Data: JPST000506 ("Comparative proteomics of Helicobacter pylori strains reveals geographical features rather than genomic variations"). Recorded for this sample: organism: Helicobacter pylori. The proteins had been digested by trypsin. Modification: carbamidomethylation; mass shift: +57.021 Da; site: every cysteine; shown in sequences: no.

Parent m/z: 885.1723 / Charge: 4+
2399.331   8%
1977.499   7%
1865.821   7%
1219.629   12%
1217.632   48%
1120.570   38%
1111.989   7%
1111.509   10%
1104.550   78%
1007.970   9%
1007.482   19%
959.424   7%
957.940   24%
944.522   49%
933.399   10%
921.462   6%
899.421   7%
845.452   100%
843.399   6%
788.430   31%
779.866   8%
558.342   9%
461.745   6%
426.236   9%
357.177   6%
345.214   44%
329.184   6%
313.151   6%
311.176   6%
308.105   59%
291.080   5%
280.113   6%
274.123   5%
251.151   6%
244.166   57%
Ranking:
#1 FCPTGGISADNMHSYLNLENVLCVGGSWLTPK | 90%
Chemical formula: C155H237N41O48S3
Calculated mass: 3536.6527 Da
Matched intensity: 71%
Backbone bonds with an ion: 9 of 31
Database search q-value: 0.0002
Species: Helicobacter pylori
Measured neutral mass: 3536.660 Da
Residues the ladder does not order: F1-C2, P3-N17, L18-V21, G26-L29, P31-K32
What each peak is: y8 = 845.452; y10 = 1104.550; b2 = 308.105; y2 = 244.166; y9 = 944.522; y11 = 1217.632; y3 = 345.214; y7 = 788.430; b17 2+ = 933.399; int. PTGGI = 426.236; a2 = 280.113; int. NLE = 357.177; int. PTGG = 313.151; int. TGGI = 329.184; int. LC = 274.123